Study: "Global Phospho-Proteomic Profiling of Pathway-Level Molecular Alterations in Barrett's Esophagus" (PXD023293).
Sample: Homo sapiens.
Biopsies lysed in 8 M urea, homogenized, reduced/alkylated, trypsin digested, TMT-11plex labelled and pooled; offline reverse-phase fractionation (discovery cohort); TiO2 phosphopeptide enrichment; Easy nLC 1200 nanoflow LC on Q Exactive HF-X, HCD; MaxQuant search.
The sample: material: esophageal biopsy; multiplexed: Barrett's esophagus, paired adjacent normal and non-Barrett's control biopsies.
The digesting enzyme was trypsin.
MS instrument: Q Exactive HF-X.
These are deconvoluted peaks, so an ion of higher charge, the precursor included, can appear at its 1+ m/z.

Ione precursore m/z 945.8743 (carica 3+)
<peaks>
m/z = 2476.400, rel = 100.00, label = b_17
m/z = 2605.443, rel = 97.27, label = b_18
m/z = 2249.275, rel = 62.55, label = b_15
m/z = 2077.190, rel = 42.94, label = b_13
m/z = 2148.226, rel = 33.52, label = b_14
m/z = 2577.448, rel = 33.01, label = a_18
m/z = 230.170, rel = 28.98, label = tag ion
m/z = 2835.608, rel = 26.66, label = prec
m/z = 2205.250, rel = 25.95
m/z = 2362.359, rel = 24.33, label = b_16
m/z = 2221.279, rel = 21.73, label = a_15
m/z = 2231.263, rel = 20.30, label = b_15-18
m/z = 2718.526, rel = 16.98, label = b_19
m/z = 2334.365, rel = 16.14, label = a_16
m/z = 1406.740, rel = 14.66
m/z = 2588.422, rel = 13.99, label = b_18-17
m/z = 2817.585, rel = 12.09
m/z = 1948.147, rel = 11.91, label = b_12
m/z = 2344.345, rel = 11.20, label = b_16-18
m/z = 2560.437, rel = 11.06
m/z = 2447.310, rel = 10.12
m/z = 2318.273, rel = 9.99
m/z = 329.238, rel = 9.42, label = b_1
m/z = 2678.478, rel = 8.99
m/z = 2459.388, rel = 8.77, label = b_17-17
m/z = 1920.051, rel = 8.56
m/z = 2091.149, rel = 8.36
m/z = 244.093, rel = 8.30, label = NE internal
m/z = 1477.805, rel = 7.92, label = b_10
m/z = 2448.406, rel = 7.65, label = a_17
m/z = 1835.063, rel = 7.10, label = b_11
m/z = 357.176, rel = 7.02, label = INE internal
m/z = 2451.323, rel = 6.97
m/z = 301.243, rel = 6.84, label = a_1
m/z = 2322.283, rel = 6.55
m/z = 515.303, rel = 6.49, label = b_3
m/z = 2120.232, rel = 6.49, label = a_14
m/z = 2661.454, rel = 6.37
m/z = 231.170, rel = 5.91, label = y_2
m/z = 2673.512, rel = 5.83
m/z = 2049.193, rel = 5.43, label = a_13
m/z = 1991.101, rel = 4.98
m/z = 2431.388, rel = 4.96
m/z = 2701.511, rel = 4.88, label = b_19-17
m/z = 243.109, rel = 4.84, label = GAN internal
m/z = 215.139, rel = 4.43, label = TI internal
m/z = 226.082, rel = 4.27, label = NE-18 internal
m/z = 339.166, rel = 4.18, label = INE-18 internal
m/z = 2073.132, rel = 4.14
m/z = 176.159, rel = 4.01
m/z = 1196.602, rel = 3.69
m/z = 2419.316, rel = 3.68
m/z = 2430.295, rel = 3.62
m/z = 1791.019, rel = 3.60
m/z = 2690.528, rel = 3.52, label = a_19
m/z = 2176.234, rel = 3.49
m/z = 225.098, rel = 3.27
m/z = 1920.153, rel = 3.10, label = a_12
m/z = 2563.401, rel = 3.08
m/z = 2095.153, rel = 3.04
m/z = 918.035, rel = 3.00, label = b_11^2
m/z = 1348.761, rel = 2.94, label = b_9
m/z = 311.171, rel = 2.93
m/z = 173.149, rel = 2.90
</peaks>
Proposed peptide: (+229.16)-VGEFSGANK(+229.16)EK(+229.16)LEATINELV
Probability correct: 0.99
Other possibilities: nothing close
Mods: a TMT 6/10/11-plex tag on the N-terminus, a TMT 6/10/11-plex tag on K9 and a TMT 6/10/11-plex tag on K11; Monoisotopic mass: 2834.5998 Da; Intensity explained: 79%; From protein: Thioredoxin (TXN, P10599); Protein positions: 86-105; Observed mass: 2834.601 Da; Order not shown by the fragments: G2-E3, F4-K9